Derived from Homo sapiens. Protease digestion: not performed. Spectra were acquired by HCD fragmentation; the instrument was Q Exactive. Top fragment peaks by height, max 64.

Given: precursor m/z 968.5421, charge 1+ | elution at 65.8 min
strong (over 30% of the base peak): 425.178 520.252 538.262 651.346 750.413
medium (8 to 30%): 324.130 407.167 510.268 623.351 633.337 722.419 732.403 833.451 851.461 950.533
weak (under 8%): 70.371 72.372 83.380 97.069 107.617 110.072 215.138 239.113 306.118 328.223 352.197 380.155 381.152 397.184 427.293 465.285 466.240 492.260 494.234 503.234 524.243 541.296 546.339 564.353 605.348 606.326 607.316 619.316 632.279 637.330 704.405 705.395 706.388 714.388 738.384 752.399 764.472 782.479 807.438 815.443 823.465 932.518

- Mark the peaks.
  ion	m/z
y7	782.479
b3 +GEH	324.130
b4 +T	425.178
b5 +L	538.262
b6 +L	651.346
b7 +V	750.413
b8 +T	851.461
y7-H2O	764.472
b4-H2O	407.167
b5-H2O	520.252
b6-H2O	633.337
b7-H2O	732.403
b8-H2O	833.451
a4	397.184
a5	510.268
a6	623.351
a7	722.419
a8	823.465
precursor-H2O	950.533
int(TL)	215.138
int(HT)	239.113
int(TLL)	328.223
int(HTL)	352.197
int(TLLV)	427.293
int(HTLL)	465.285
imm(H)	110.072

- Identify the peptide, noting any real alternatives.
  GEHTLLVTV
Chance of being right: 0.99

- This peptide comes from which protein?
  Ragulator complex protein LAMTOR4 (LAMTOR4, Q0VGL1), residues 71 to 79.